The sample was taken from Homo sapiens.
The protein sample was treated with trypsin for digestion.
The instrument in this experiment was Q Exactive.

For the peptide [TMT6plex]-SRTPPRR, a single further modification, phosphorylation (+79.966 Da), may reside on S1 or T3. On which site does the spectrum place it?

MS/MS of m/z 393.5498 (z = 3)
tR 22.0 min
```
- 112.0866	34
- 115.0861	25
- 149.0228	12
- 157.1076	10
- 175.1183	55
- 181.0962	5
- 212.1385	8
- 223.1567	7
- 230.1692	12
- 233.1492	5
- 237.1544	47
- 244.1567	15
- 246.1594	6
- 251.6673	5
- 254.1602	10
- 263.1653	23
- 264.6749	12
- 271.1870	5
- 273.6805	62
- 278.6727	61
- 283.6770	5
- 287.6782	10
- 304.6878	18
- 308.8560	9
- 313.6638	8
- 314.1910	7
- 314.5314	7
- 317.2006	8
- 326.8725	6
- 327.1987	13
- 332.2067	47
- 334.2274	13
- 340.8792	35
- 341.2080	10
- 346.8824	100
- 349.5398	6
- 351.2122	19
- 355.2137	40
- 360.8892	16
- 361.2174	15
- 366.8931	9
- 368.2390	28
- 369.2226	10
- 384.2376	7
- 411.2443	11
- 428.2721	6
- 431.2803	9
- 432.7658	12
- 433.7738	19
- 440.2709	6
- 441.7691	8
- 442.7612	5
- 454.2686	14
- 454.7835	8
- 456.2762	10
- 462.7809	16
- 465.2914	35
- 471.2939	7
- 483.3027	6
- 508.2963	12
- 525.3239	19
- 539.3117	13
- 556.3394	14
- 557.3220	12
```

The site that agrees with b2 2+ at 237.1544 and b1 at 317.2006 is T3 and not S1. The site is T3, and the peptide is written [TMT6plex]-SRT[Phospho]PPRR.

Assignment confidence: confident
Matched peaks: [(112.0866, "imm(R-NH3)"), (157.1076, "y1-H2O"), (175.1183, "y1"), (230.1692, "cleaved tag"), (237.1544, "b2 2+"), (263.1653, "y4 2+"), (278.6727, "b3-H3PO4 2+"), (304.6878, "y5-H3PO4 2+"), (314.1910, "y2-NH3"), (317.2006, "b1"), (327.1987, "b4-H3PO4 2+"), (351.2122, "int(PPR)"), (360.8892, "p-H3PO4 3+"), (411.2443, "y3-NH3"), (428.2721, "y3"), (456.2762, "b2-NH3"), (508.2963, "y4-NH3"), (525.3239, "y4"), (556.3394, "b3-H3PO4")]